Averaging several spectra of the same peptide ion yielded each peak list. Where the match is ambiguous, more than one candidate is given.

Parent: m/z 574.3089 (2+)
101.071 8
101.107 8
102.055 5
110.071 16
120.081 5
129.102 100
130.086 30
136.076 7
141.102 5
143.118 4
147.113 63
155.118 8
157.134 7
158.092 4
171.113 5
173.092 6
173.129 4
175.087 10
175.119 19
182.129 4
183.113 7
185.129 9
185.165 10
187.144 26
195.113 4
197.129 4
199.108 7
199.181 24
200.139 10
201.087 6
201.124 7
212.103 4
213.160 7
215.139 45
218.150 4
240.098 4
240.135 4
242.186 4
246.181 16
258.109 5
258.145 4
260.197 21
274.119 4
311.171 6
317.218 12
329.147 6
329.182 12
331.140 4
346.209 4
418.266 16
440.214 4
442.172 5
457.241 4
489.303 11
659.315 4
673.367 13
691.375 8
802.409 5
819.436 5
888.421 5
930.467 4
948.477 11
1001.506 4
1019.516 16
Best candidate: KAEQW[+15.9949]ATGLK (very high)
Formula: C51H82N14O16; Intensity explained: 57%; Bond coverage: 9 of 9; From protein: Outer membrane porin F (ompF, P02931); Protein positions: 232-241; Taxon: Escherichia coli
Interpreted peaks:
101.071,immonium Q
101.107,a1
102.055,immonium E
129.102,y1-H2O
130.086,y1-NH3
147.113,y1
182.129,b2-H2O
183.113,b2-NH3
200.139,b2
242.186,y2-H2O
260.197,y2
311.171,b3-H2O
317.218,y3
329.147,internal AEQ
329.182,b3
418.266,y4
440.214,b4-NH3
457.241,b4
489.303,y5
659.315,b5
673.367,y6-H2O
691.375,y6
802.409,y7-NH3
819.436,y7
888.421,b8
930.467,y8-H2O
948.477,y8
1001.506,b9
1019.516,y9

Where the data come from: Taxonomy: Escherichia coli. Which fragmentation method? HCD.